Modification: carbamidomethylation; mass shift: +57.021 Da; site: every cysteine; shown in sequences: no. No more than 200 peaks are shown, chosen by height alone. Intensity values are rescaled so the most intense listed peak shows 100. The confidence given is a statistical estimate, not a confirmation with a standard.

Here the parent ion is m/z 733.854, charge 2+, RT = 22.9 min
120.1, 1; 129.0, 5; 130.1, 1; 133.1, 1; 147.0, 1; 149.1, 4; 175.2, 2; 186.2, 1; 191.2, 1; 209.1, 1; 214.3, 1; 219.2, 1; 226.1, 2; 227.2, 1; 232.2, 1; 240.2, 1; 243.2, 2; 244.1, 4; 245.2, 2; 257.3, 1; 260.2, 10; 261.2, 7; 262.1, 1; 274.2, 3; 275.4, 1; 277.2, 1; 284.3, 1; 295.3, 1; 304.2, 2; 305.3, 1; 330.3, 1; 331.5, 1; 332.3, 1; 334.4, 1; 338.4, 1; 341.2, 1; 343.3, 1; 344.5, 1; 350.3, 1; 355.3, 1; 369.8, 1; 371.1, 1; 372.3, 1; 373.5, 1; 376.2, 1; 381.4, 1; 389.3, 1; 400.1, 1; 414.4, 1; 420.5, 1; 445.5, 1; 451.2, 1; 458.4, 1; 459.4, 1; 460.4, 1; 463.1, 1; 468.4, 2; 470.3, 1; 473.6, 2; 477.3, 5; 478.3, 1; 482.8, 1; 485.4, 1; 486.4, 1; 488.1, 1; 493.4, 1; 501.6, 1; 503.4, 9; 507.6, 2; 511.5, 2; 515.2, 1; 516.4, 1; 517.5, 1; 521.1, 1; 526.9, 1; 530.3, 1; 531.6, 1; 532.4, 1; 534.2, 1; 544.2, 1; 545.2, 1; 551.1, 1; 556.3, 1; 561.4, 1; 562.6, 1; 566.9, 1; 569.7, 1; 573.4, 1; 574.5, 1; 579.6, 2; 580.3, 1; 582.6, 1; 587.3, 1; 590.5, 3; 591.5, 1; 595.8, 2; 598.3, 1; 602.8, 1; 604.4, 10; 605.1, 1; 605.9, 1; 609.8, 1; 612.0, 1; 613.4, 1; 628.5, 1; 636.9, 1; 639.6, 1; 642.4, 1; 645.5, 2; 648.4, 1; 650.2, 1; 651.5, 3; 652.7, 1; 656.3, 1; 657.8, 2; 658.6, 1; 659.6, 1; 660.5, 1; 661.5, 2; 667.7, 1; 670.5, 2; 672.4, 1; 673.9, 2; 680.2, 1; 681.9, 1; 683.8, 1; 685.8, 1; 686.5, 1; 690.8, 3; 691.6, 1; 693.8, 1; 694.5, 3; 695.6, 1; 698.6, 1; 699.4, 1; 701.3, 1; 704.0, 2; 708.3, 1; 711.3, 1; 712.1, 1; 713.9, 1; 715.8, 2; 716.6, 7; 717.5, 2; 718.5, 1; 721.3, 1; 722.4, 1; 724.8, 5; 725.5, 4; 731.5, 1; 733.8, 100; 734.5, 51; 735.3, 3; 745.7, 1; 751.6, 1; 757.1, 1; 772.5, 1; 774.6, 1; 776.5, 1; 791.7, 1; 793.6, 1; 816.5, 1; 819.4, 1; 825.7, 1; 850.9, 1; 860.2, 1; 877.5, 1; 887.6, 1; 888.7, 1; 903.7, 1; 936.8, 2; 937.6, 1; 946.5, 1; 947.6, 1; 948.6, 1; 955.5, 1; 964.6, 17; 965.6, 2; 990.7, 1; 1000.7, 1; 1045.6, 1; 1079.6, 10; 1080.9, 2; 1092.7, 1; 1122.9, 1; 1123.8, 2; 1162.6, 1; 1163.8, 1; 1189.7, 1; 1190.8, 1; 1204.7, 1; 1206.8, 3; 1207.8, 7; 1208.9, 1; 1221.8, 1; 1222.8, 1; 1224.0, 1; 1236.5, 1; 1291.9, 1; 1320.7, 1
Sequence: MQKDPNYLTDNK [0.99]
Molecular formula: C62H99N17O22S
Backbone bonds with an ion: 7 of 11
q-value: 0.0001
Precursor neutral mass: 1465.693 Da
Stretches of unproven order: M1-Q2, P5-Y7, T9-D10
Ion assignments: y4 477.3, y5 +L 590.5, y8 +PNY 964.6, y9 +D 1079.6, y10 +K 1207.8, y10++ 604.4, b2 +MQ 260.2, b4 +KD 503.4, b7 +PNY 877.5, b8 +L 990.7, b10 +TD 1206.8, b11 +N 1320.7, y8-NH3 947.6, b4-H2O 485.4, parent-H2O++ 724.8, y4 isotope 478.3, y5 isotope 591.5, y8-NH3 isotope 948.6, y8 isotope 965.6, y10 isotope 1208.9

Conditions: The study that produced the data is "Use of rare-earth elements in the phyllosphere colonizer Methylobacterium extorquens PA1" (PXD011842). The sample is from Methylorubrum extorquens PA1. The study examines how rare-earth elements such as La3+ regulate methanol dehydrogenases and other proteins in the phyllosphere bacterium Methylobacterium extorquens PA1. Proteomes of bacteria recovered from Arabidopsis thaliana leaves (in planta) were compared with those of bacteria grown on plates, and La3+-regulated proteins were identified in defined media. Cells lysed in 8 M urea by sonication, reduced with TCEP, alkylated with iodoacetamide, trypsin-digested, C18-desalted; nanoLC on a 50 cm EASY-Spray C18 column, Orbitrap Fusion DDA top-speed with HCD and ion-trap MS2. Sample details: strain: PA1; material: bacterial cells. The peptides come from proteins digested with trypsin. Which instrument and fragmentation? Orbitrap Fusion and HCD. Fragment tolerance: 0.5 m/z.